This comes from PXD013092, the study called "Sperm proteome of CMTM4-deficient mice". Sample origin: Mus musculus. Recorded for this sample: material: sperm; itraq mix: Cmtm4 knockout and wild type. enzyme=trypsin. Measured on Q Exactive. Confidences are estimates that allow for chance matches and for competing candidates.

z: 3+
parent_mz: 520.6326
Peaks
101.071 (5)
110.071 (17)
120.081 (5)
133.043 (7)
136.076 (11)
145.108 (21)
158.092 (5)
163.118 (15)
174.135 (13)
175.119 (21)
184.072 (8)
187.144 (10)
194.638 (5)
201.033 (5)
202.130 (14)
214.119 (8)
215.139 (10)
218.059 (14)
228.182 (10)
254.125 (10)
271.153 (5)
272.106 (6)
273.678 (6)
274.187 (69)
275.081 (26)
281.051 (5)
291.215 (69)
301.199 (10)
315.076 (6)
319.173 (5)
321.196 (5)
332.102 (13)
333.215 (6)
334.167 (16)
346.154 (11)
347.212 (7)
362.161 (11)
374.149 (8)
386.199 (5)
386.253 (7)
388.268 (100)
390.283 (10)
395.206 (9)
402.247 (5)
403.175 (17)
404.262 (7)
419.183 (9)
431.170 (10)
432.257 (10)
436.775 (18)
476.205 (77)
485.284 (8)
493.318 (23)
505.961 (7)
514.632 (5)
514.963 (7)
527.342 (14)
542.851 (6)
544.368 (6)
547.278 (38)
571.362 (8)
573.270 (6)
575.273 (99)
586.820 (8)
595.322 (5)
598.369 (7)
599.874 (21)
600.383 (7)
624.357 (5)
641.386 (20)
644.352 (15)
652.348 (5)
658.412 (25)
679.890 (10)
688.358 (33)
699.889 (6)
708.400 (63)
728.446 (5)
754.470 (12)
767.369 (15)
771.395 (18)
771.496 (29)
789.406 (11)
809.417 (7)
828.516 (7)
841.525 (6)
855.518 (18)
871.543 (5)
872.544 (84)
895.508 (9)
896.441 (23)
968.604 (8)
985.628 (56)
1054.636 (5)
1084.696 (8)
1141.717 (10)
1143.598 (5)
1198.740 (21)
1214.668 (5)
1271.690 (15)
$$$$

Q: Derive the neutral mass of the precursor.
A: Subtract 1.00728 from the m/z and multiply the result by 3: 1558.876 Da.

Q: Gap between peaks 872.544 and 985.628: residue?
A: Observed difference: 113.084. Matching residue: leucine or isoleucine (L/I). Residue mass: 113.084.

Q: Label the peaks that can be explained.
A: y1 +K(itraq4) = 291.22; y2 +P = 388.27; y2 2+ = 194.64; y3 +R = 544.37; y4 +N = 658.41; y5 +L = 771.50; y5 2+ = 386.25; y6 +T = 872.54; y6 2+ = 436.78; y7 +I = 985.63; y7 2+ = 493.32; y8 +V = 1084.70; y8 2+ = 542.85; y9 +G = 1141.72; y9 2+ = 571.36; y10 +G = 1198.74; y10 2+ = 599.87; y11 2+ +C(cam) = 679.89; b1 +(itraq4)-G = 202.13; b2 +C(cam) = 362.16; b3 +G = 419.18; b4 +G = 476.21; b5 +V = 575.27; b6 +I = 688.36; b7 +T = 789.41; b10 2+ +LNR = 586.82; y1-NH3 = 274.19; y3-NH3 = 527.34; y4-NH3 = 641.39; y4-NH3 2+ = 321.20; y5-NH3 = 754.47; y6-NH3 = 855.52; y7-NH3 = 968.60; b7-H2O = 771.40; a1 = 174.14; a2 = 334.17; a5 = 547.28; prec-H2O 3+ = 514.63; prec-NH3 3+ = 514.96; IT-CO internal = 187.14; GGV internal = 214.12; IT internal = 215.14; C(cam)G internal = 218.06; NR internal = 271.15; C(cam)GG internal = 275.08; C(cam)GGV internal = 374.15; TLNR internal = 485.28; imm C(cam) = 133.04; tag ion = 145.11

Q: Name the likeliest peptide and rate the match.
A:
1. (itraq4)-GC(cam)GGVITLNRPK(itraq4) (prob. 0.99)

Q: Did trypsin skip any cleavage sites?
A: Missed cleavages: none.

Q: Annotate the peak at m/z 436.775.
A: m/z 436.775 is labelled y6 2+, which refers to the last 6 residues (TLNRPK), charge 2+.